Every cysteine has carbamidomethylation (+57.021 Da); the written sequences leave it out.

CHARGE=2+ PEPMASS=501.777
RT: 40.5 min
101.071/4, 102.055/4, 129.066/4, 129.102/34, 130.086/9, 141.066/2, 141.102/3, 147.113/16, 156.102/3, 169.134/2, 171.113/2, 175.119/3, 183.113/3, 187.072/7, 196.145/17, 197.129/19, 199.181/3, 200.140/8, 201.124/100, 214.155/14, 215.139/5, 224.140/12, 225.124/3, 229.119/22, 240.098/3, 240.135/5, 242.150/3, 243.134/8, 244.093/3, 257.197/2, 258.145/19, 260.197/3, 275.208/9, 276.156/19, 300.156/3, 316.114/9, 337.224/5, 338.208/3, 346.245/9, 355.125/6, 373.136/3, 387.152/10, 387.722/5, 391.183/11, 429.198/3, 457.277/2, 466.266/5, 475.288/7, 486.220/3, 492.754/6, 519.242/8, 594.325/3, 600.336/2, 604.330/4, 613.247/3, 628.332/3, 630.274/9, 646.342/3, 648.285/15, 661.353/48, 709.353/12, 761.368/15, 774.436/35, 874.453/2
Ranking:
  DIIGEEAKK (confidence 0.99)
Modifications: none; Formula: C43H75N11O16; Calculated monoisotopic mass: 1001.5393 Da; Share of listed intensity explained: 55%; Bonds covered: 7 of 8; Order not fixed by the main ion series: D1-I2
Fragment ions:
- 102.055: immonium E
- 129.102: y1-H2O
- 130.086: y1-NH3
- 147.113: y1
- 171.113: internal-IG
- 187.072: internal-GE
- 200.140: internal-AK
- 201.124: a2
- 229.119: b2
- 257.197: y2-H2O
- 275.208: y2
- 300.156: internal-IGE
- 316.114: internal-GEE
- 346.245: y3
- 387.152: internal-GEEA
- 387.722: y7++
- 429.198: internal-IGEE
- 457.277: y4-H2O
- 475.288: y4
- 604.330: y5
- 661.353: y6
- 774.436: y7
Probable co-eluting peptide: QLLEQDEK [z=2] - b2 242.150, y2 276.156, y3 391.183, y4 519.242, y5 648.285, y6 761.368, y7 874.453

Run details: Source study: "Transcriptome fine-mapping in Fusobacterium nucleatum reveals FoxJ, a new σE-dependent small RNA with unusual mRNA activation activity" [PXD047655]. Sample organism: Fusobacterium nucleatum subsp. nucleatum ATCC 23726. The digest was prepared with trypsin. Spectra from Orbitrap Fusion, fragmentation method HCD.